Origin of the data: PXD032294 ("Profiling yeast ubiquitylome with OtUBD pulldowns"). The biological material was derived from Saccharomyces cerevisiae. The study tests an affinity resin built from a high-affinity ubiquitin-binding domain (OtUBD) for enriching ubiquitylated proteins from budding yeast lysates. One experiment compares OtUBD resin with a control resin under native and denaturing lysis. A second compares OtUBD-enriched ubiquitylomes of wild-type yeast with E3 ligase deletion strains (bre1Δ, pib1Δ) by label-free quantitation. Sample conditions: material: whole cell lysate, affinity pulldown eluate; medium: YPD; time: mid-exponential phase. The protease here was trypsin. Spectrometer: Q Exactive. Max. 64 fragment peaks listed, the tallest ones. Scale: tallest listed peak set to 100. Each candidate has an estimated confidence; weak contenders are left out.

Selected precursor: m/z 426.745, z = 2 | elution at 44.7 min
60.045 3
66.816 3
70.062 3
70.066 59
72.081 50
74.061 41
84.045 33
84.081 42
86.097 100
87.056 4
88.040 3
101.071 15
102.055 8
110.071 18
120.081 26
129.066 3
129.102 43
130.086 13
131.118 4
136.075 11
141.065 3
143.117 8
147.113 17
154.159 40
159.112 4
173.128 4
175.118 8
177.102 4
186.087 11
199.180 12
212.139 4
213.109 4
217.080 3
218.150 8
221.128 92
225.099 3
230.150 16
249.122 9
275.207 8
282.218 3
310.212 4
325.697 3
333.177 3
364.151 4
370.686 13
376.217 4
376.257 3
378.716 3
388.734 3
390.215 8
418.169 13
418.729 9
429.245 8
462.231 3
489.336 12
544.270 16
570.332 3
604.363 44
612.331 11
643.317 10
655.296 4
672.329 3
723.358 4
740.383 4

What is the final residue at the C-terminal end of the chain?
Lysine [K].

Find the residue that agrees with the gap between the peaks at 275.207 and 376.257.
Measured gap 101.050 versus residue mass 101.048: a match to threonine (T).

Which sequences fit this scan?
TFDLTKK
Assignment confidence: secure
Next best: -

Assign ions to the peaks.
- 147.113: y1
- 275.207: y2
- 376.257: y3
- 489.336: y4
- 604.363: y5
- 376.217: y6^2
- 249.122: b2
- 364.151: b3
- 129.102: y1-H2O
- 130.086: y1-NH3
- 74.061: a1
- 221.128: a2
- 84.081: immonium K-NH3
- 86.097: immonium L/I
- 88.040: immonium D
- 120.081: immonium F

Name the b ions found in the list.
b2 and b3.

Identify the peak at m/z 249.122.
That peak, m/z 249.122, is b2: the first 2 residues (TF), charge 1+.